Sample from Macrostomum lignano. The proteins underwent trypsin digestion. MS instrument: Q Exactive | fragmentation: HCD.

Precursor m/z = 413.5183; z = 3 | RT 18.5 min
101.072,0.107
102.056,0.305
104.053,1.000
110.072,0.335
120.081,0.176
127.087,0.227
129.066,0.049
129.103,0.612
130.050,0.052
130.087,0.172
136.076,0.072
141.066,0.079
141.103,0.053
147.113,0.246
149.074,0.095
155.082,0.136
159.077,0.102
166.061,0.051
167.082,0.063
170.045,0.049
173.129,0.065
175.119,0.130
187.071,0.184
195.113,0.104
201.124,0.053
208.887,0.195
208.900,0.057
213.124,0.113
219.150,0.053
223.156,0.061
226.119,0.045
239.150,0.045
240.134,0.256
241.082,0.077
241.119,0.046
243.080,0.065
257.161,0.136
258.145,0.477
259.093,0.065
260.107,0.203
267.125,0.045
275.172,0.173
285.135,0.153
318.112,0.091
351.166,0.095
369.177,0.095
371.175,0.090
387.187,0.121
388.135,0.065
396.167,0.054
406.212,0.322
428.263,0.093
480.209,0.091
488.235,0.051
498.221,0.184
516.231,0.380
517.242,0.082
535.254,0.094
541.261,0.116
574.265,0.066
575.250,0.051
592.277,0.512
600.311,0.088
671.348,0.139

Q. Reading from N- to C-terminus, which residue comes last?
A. It is lysine (K).

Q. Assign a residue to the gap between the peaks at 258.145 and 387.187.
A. The step is 129.042; glutamate (E) has residue mass 129.043 and matches it.

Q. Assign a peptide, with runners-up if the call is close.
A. KEEEMGEMQK (prob. 99%)

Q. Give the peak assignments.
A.
- imm. Q, 101.072
- imm. E, 102.056
- imm. M, 104.053
- y1-H2O, 129.103
- y1-NH3, 130.087
- y1, 147.113
- internal GE-CO, 159.077
- internal GE, 187.071
- b2-H2O, 240.134
- internal EE-H2O, 241.082
- b2-NH3, 241.119
- y2-H2O, 257.161
- b2, 258.145
- internal EE, 259.093
- internal MQ, 260.107
- y2, 275.172
- internal EMG, 318.112
- b3-H2O, 369.177
- b3, 387.187
- internal EEE, 388.135
- y3, 406.212
- a4, 488.235
- b4-H2O, 498.221
- b4, 516.231
- y4-H2O, 517.242
- y4, 535.254
- y5-H2O, 574.265
- y5-NH3, 575.250
- y5, 592.277

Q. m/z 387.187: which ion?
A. The signal at m/z 387.187 is annotated b3: the first 3 residues (KEE), charge 1+.

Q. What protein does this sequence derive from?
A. Tropomyosin (A0A1I8HY95), residues 39 to 48; number of other genes with the same peptide: 4.

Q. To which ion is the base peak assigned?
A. For m/z 104.053, the assignment is imm. M: the immonium ion of methionine.